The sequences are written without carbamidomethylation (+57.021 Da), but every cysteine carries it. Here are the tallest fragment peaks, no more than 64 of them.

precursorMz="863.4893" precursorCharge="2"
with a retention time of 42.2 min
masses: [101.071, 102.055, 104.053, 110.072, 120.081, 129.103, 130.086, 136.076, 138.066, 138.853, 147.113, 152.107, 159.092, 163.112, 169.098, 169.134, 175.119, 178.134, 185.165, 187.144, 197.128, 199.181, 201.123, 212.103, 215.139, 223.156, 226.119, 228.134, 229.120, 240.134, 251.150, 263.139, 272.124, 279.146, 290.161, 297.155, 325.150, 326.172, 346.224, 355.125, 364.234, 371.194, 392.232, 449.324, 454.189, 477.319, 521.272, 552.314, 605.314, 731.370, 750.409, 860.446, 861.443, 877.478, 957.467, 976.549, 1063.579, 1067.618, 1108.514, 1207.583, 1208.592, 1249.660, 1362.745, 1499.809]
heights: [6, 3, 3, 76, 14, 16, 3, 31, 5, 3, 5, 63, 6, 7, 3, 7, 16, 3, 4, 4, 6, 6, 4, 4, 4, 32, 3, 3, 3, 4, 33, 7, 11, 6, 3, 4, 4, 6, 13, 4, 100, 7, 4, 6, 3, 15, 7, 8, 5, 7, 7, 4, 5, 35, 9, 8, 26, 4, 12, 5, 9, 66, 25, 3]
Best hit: LIHIWSVPVEYLTR (very strong)
Mods: none | Formula: C83H128N20O20 | Protein: Respiratory nitrate reductase 1 gamma chain (narI, P11350) | Precursor neutral mass: 1724.964 Da | Order not fixed by the main ion series: P8-E10, Y11-T13
Explained peaks: 175.119 [y1]; 552.314 [y4]; 877.478 [y7]; 976.549 [y8]; 1063.579 [y9]; 1249.660 [y10]; 1362.745 [y11]; 1499.809 [y12]; 750.409 [y12²⁺]; 364.234 [b3]; 477.319 [b4]; 860.446 [y7-NH3]; 346.224 [b3-H2O]; 199.181 [a2]; 449.324 [a4]; 169.134 [int VP-CO]; 187.144 [int LT-CO]; 197.128 [int VP]; 201.123 [int VE-CO]; 215.139 [int LT]; 223.156 [int IH-CO]; 229.120 [int VE]; 251.150 [int IH]; 326.172 [int PVE]; 102.055 [imm. E]; 110.072 [imm. H]; 136.076 [imm. Y]; 159.092 [imm. W]

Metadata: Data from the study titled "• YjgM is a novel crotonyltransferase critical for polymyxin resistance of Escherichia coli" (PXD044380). Taxonomy: Escherichia coli. The sample: material: whole-cell protein; genotype: wild type; extract: crotonyl-lysine peptide enrichment. The proteins were cleaved with trypsin. Acquisition details: instrument Q Exactive, fragmentation HCD.